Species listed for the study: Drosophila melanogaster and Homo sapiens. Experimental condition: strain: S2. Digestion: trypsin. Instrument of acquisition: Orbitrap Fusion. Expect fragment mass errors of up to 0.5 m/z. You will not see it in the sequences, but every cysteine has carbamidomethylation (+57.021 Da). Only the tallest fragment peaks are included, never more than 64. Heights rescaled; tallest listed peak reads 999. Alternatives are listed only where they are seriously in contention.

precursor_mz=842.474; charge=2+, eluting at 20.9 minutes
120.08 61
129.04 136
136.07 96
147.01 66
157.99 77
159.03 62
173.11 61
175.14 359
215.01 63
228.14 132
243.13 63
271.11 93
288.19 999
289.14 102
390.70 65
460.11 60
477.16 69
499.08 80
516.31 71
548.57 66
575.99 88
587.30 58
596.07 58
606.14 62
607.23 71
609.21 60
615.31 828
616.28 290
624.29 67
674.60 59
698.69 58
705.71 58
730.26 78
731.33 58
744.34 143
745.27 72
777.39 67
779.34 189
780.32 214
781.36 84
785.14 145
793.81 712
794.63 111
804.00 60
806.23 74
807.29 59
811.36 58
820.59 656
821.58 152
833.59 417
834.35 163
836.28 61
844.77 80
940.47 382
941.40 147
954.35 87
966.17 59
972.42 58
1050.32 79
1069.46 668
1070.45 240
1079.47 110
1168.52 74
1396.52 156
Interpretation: TATSVQRPLDVVELR
Estimated confidence: firm, 99%
Alternative assignments: none
PTMs: none; Molecular formula: C72H126N22O24; Calculated monoisotopic mass: 1682.9315 Da; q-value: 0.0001; Neutral mass: 1682.933 Da; Order not fixed by the main ion series: T1-A2, T3-V5, Q6-R7, P8-L9, V12-E13
Ion assignments: {"y1": 175.14, "y2": 288.19, "y4": 516.31, "y5": 615.31, "y6": 730.26, "y8": 940.47, "b2": 173.11, "b5": 460.11, "b7": 744.34, "b9": 954.35, "b10": 1069.46, "b11": 1168.52, "y1-NH3": 157.99, "y2-NH3": 271.11, "y9-NH3": 1079.47, "prec-H2O 2+": 833.59, "y5 iso1": 616.28, "b7 iso1": 745.27, "y8 iso1": 941.40, "b10 iso1": 1070.45}